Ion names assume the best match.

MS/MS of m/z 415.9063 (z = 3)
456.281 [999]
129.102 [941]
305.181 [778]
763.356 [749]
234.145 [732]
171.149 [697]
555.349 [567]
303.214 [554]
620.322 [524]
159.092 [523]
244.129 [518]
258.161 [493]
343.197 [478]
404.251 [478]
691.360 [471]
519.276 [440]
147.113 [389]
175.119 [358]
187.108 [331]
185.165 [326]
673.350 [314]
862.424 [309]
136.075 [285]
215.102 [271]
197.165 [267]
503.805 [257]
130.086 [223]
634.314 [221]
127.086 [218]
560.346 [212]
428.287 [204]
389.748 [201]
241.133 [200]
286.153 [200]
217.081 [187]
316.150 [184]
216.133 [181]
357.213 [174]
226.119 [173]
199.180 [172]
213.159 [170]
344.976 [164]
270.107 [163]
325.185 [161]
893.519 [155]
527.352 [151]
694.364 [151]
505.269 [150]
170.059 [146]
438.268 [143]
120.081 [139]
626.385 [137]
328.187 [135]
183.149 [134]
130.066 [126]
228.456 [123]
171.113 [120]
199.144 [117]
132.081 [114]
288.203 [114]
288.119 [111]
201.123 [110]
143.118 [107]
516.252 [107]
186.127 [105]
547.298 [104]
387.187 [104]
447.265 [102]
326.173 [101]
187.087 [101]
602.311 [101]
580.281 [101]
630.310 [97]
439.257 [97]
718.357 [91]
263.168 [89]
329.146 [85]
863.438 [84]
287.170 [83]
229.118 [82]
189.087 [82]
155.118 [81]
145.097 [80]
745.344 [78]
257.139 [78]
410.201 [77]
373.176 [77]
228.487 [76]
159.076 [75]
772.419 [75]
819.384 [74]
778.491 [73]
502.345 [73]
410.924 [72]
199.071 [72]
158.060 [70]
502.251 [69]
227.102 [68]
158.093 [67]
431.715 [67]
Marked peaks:
147.11 y1
234.15 y2
305.18 y3
404.25 y4
519.28 y5
620.32 y6
691.36 y7
244.13 b2
343.20 b3
456.28 b4
555.35 b5
626.39 b6
129.10 y1-H2O
130.09 y1-NH3
287.17 y3-H2O
502.25 y5-NH3
602.31 y6-H2O
673.35 y7-H2O
772.42 y8-H2O
226.12 b2-H2O
227.10 b2-NH3
325.19 b3-H2O
326.17 b3-NH3
438.27 b4-H2O
439.26 b4-NH3
216.13 a2
428.29 a4
527.35 a5
270.11 internal ATD-H2O
288.12 internal ATD
316.15 internal TDV
328.19 internal DVL
387.19 internal VATD
Sequence: KDVLVATDVASK (99%)
Mods: none
Calculated mass: 1244.6976 Da
Mass error: -0.4 ppm
Cleavages seen: 10 of 11
Protein match: Probable ATP-dependent RNA helicase DDX41 (DDX41, Q9UJV9)
Measured neutral mass: 1244.697 Da
Likely interfering peptide: VVWVEESDKR [z=3] - y1 175.12, b2 199.14, y2 303.21, y4 505.27, y5 634.31, y6 763.36, y7 862.42

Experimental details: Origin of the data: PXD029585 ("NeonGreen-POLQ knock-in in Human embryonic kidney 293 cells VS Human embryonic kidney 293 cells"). This sample is of Homo sapiens origin. Digestion protease: trypsin. The measurements used Orbitrap Exploris 480 as the mass spectrometer and HCD for fragmentation.